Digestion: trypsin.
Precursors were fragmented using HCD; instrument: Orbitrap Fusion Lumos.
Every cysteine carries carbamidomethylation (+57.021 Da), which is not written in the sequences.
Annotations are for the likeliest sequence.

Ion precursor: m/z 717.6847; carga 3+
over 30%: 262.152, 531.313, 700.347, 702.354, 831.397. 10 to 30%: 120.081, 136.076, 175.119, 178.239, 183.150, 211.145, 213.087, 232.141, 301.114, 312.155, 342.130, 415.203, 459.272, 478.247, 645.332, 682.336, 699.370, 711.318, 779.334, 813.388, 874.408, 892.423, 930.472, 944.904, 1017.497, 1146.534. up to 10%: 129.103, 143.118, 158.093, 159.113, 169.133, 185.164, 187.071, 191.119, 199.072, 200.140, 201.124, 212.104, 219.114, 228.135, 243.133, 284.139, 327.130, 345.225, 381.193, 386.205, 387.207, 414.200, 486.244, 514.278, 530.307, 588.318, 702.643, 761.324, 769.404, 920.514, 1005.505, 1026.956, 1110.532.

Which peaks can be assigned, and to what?
175.119 y1 +R, 232.141 y2 +G, 345.225 y3 +L, 459.272 y4 +N, 645.332 y6 +GE, 702.354 y7 +G, 831.397 y8 +E, 930.472 y9 +V, 1017.497 y10 +S, 1146.534 y11 +E, 219.114 b2 +FA, 779.334 b8, 892.423 b9 +L, 1005.505 b10 +L, 158.093 y1-NH3, 813.388 y8-H2O, 761.324 b8-H2O, 874.408 b9-H2O, 191.119 a2, 187.071 internal EG, 200.140 internal NL-CO, 212.104 internal GGP, 213.087 internal PD, 228.135 internal NL, 243.133 internal LE, 301.114 internal GEN, 327.130 internal GGPD, 414.200 internal GENL, 120.081 imm F

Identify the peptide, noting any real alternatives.
1) FAGGPDSFLLESVEGGENLGR (confident, 99%)

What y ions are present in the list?
y1, y2, y3, y4, y6, y7, y8, y9, y10 and y11.

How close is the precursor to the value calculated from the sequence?
The theoretical m/z is 717.6833, which gives an error of +2.0 ppm.

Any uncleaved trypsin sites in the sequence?
The peptide contains none.